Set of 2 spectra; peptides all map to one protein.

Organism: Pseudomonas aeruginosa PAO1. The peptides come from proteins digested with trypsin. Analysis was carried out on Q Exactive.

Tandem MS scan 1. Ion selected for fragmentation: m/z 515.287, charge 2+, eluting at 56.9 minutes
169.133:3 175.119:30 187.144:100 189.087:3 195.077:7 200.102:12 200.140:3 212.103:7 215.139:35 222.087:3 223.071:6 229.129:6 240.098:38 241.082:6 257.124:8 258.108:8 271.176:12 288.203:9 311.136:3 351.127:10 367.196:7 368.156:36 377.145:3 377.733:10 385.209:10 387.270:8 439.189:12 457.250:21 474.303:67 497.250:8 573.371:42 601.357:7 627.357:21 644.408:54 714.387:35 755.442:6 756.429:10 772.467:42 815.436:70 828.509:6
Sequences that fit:
1. EQQAVSVLR [99%]
Annotated peaks:
y1+: 175.119
QA internal: 200.102
QQ-CO internal: 229.129
b2-H2O+: 240.098
b2-NH3+: 241.082
QQ internal: 257.124
b2+: 258.108
y2-NH3+: 271.176
y2+: 288.203
b3-H2O+: 368.156
y7-H2O++: 377.733
y3+: 387.270
b4-H2O+: 439.189
y4+: 474.303
y5+: 573.371
y6+: 644.408
y7-NH3+: 755.442
y7+: 772.467
Probably mixed in: TLTSIGPANR/2 at m/z 515.29, with b2+ 215.139, y4+ 457.250, y6+ 627.357, y7+ 714.387, y8+ 815.436

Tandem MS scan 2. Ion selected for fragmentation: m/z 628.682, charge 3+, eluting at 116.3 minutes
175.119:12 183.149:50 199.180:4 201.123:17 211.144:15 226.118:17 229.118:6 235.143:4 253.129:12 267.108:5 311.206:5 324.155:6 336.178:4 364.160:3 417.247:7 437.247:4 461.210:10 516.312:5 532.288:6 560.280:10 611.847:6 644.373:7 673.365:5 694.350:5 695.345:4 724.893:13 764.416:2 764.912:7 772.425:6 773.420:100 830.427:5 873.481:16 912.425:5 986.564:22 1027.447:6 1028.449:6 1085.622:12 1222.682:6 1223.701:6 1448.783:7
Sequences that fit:
1. GAPLPPEHVLTQQVLER [99%]
Annotated peaks:
y1+: 175.119
PL-CO internal: 183.149
PL internal: 211.144
b3+: 226.118
EH internal: 267.108
PPE internal: 324.155
PEH internal: 364.160
y3+: 417.247
y7++: 437.247
PPEH internal: 461.210
y4+: 516.312
PPEHV internal: 560.280
y10++: 611.847
y5+: 644.373
PPEHVL internal: 673.365
y12++: 724.893
y13-H2O++: 764.416
y13-NH3++: 764.912
y6+: 772.425
y13++: 773.420
y7+: 873.481
y8+: 986.564
y9+: 1085.622
y10+: 1222.682
y12+: 1448.783

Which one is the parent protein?
Chaperone SurA (surA, Q9I5U3).

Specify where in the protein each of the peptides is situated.
GAPLPPEHVLTQQVLER (49-65), EQQAVSVLR (384-392).

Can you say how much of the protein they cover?
Coverage 6% (26/417 residues).